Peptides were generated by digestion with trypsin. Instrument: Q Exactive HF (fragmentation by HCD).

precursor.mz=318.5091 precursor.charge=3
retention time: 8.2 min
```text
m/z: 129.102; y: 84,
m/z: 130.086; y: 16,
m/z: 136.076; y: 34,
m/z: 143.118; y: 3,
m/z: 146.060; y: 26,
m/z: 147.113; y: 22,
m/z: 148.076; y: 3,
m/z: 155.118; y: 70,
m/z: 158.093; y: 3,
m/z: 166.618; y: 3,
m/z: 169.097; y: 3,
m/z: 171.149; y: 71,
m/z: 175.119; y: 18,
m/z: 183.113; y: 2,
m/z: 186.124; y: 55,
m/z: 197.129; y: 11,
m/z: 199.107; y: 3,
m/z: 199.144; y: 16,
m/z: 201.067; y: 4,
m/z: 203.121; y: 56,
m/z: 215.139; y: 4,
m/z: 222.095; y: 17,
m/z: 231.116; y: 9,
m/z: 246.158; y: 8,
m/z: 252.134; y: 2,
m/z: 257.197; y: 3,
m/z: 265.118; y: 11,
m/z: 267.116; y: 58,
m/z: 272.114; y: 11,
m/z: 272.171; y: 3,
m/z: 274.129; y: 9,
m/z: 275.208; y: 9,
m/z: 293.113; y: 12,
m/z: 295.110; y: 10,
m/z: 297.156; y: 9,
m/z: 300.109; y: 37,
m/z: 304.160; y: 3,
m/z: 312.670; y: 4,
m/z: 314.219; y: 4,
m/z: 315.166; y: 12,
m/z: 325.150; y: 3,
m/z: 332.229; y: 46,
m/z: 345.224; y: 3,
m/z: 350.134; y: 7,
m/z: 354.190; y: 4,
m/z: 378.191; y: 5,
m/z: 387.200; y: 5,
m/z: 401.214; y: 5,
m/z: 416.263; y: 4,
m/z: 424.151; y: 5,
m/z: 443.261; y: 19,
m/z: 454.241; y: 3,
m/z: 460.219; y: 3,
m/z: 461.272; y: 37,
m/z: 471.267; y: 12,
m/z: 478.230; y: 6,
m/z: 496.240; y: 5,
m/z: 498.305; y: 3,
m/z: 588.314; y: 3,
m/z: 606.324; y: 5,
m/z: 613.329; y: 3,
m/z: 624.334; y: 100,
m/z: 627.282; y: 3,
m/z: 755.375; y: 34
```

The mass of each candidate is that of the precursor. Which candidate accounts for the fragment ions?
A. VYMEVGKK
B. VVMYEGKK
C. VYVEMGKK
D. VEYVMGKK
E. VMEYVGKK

B fits best. The counts of b and y ions that match are 4 for A, 10 for B, 4 for C, 4 for D and 5 for E.

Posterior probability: 99%
What each peak is:
ion	m/z
y1+	147.113
y2+	275.208
y3+	332.229
y3++	166.618
y4+	461.272
y5+	624.334
y5++	312.670
y6+	755.375
y6++	378.191
b2+	199.144
y1-H2O+	129.102
y1-NH3+	130.086
y2-H2O+	257.197
y3-H2O+	314.219
y4-H2O+	443.261
y5-H2O+	606.324
y5-NH3++	304.160
a2+	171.149
internal GK	186.124
internal VM-CO	203.121
internal VM	231.116
internal YE-CO	265.118
internal MY-CO	267.116
internal YE	293.113
internal MY	295.110
internal EGK-H2O	297.156
internal EGK	315.166
internal YEG	350.134
internal MYE	424.151
internal YEGK	478.230
imm. Y	136.076